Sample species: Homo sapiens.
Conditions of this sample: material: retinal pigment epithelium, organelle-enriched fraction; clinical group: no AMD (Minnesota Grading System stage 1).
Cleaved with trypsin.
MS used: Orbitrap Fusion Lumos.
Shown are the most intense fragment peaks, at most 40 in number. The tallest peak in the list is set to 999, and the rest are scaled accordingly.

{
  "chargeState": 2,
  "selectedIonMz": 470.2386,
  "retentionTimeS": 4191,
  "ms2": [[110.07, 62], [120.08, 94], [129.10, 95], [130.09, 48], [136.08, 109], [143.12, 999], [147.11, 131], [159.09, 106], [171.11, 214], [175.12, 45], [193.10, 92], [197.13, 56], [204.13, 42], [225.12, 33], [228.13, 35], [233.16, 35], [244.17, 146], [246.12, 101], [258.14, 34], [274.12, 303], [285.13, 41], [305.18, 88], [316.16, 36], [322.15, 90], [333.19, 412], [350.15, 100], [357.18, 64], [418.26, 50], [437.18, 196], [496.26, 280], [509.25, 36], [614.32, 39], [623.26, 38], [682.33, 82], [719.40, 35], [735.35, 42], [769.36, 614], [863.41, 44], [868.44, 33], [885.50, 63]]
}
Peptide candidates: {"AVSWYWK": "99%"}
Modified residues: none; Monoisotopic mass: 938.4650 Da; Bonds covered: 6 of 6; Taxon: Homo sapiens; Observed mass: 938.463 Da; Residues the ladder does not order: none
Explained peaks: 147.11 = y1, 333.19 = y2, 496.26 = y3, 682.33 = y4, 769.36 = y5, 868.44 = y6, 171.11 = b2, 258.14 = b3, 129.10 = y1-H2O, 130.09 = y1-NH3, 316.16 = y2-NH3, 143.12 = a2, 246.12 = int. SW-CO, 274.12 = int. SW, 322.15 = int. WY-CO, 350.15 = int. WY, 437.18 = int. SWY, 623.26 = int. SWYW, 136.08 = imm Y, 159.09 = imm W